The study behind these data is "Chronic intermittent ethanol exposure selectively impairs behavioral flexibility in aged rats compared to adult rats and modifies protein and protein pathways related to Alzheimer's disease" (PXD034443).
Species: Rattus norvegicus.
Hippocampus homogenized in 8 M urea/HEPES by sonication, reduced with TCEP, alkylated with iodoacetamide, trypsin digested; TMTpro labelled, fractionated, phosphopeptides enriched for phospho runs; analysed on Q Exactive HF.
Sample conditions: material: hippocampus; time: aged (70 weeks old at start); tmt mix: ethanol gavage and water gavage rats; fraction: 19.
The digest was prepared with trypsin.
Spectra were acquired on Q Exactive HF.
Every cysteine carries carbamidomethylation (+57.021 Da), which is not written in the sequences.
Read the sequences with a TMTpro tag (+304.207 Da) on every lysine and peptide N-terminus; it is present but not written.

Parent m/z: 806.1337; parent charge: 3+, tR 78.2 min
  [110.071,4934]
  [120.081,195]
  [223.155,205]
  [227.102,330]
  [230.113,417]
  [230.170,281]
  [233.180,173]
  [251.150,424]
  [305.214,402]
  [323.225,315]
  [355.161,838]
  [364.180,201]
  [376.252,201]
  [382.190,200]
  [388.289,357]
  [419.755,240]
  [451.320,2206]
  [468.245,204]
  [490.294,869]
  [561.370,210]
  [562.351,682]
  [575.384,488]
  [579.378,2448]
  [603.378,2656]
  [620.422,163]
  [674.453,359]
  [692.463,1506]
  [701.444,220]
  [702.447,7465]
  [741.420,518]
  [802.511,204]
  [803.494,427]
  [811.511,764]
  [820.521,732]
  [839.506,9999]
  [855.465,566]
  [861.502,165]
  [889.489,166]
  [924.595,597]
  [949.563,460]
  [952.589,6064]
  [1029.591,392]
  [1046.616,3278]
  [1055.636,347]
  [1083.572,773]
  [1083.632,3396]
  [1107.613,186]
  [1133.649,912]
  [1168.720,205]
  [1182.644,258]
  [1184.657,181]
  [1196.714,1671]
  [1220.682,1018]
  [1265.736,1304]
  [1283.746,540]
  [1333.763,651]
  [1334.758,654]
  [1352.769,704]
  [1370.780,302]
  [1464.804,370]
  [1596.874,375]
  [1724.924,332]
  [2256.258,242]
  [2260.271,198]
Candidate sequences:
1. ANIVHLMLSSPEQIQK | 0.99
Mods: only the fixed ones
Calculated mass: 2415.3805 Da
Matched intensity: 91%
Bond coverage: 15 of 15
Residues whose order the peaks leave open: none
Fragment matches:
110.071  Imm-H
223.155  int HL-CO
227.102  int PE
251.150  int HL
305.214  whole tag
355.161  int PEQ
376.252  b1
382.190  int HLM
451.320  y1
468.245  int PEQI
490.294  b2
561.370  y2-H2O
562.351  y2-NH3
575.384  a3
579.378  y2
603.378  b3
674.453  y3-H2O
692.463  y3
702.447  b4
802.511  y4-H2O
803.494  y4-NH3
811.511  a5
820.521  y4
839.506  b5
924.595  a6
949.563  y5
952.589  b6
1029.591  y6-NH3
1046.616  y6
1055.636  a7
1083.632  b7
1133.649  y7
1168.720  a8
1196.714  b8
1220.682  y8
1265.736  b9-H2O
1283.746  b9
1333.763  y9
1334.758  y9 13C
1352.769  b10-H2O
1370.780  b10
1464.804  y10
1596.874  b12
1724.924  b13